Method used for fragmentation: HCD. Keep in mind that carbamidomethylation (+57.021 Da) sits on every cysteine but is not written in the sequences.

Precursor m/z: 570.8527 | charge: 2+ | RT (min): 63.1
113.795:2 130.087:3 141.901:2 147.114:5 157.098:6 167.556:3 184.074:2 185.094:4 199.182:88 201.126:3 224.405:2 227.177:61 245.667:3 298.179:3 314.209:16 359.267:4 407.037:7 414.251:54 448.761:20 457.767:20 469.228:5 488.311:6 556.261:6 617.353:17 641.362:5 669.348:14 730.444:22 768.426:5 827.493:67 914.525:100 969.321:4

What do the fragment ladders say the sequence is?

From precursor m/z 570.8527 and charge 2+, the neutral mass comes to 1139.691 Da.

y ions read from the C-terminal end; the starting point is water plus a proton (19.018):
y1 147.114: +128.096 = K
y3 359.267: +212.153 = a gap that could be L/I + V
y4 488.311: +129.044 = E
y5 617.353: +129.042 = E
y6 730.444: +113.091 = L/I
y7 827.493: +97.049 = P
y8 914.525: +87.032 = S
Last y ion to whole peptide (MH+): 226.17 = tentatively L/I + L/I

Take a proton (1.007) as the start and read the b series from the N-terminus:
b2 227.177: +226.170 = tentatively L/I + L/I
b3 314.209: +87.032 = S

These singly charged ions give only part of the sequence: [226.170]SPLEE[212.153]K. I and L are not distinguished.

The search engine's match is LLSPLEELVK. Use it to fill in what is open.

226.170 = LL (calculated 226.168)
212.153 = LV (calculated 212.152)
Total: 1139.680 Da calculated, 1139.691 Da from the precursor.

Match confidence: 99%
Assignments:
914.53 y(8)
199.18 a(2)
827.49 y(7)
227.18 b(2)
414.25 y(7) 2+
730.44 y(6)
448.76 y(8)-H2O 2+
457.77 y(8) 2+
617.35 y(5)
314.21 b(3)
157.10 int SP-CO
488.31 y(4)
147.11 y(1)
185.09 int SP
359.27 y(3)
298.18 int LSP
201.13 int LS
130.09 y(1)-NH3